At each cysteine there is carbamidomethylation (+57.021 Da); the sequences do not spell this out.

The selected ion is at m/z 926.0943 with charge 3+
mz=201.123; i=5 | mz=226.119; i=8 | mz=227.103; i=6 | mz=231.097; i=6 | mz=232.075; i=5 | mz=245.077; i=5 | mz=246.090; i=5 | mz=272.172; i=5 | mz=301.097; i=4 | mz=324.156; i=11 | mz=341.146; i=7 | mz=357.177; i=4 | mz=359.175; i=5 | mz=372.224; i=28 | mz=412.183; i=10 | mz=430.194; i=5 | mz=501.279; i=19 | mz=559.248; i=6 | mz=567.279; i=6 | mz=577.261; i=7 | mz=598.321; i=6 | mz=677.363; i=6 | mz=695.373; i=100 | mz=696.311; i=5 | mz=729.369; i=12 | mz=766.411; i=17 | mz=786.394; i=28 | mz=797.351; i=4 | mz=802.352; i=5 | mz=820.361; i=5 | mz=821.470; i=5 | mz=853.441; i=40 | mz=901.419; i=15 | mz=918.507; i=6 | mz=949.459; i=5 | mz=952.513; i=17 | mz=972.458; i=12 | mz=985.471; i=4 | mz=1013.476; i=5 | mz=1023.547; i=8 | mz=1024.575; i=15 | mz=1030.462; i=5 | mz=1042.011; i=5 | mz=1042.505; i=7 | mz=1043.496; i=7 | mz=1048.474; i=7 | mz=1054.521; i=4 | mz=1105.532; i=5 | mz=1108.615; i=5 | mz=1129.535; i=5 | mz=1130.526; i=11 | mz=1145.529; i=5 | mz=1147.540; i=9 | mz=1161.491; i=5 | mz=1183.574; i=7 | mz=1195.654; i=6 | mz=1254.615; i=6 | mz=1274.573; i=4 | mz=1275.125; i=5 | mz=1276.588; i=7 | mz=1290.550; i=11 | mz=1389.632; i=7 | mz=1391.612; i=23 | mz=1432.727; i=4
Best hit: EGTAAFGWDLVEN(+0.98)MACAVSAPPEPQK (95%)
Elemental formula: C121H182N30O41S2
Theoretical neutral mass: 2775.2520 Da
Bond coverage: 16 of 25
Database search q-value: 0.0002
Source protein: Type VI secretion system tube protein Hcp (H16_B2432, Q0JYG0)
Assignments: 695.373 is y6; 853.441 is y8; 372.224 is y3; 1391.612 is b13; 766.411 is y7; 952.513 is y9; 324.156 is int. PPE; 412.183 is b5-H2O; 1147.540 is b11; 1023.547 is y10; 226.119 is int. PQ; 1183.574 is y11; 577.261 is b6; 1048.474 is b10; 1276.588 is b12; 341.146 is b4-H2O; 1254.615 is y12; 677.363 is y6-H2O; 227.103 is int. PE; 598.321 is y5; 559.248 is b6-H2O; 820.361 is b8; 1030.462 is b10-H2O; 232.075 is int. AC; 1129.535 is b11-H2O; 430.194 is b5; 802.352 is b8-H2O; 245.077 is int. EN(+0.98)

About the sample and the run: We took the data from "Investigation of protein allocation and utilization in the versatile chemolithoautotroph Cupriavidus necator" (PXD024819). The sample originates from Cupriavidus necator H16. Conditions of this sample: strain: H16 (DSM 428); genome: GCA_000009285.2; material: whole cells; setting: chemostat steady state; medium: minimal medium, ammonium limitation (fructose carbon source); dilution rate: 0.25 per hour. Peptides were generated by digestion with trypsin. Mass spectrometer Q Exactive HF, fragmentation HCD.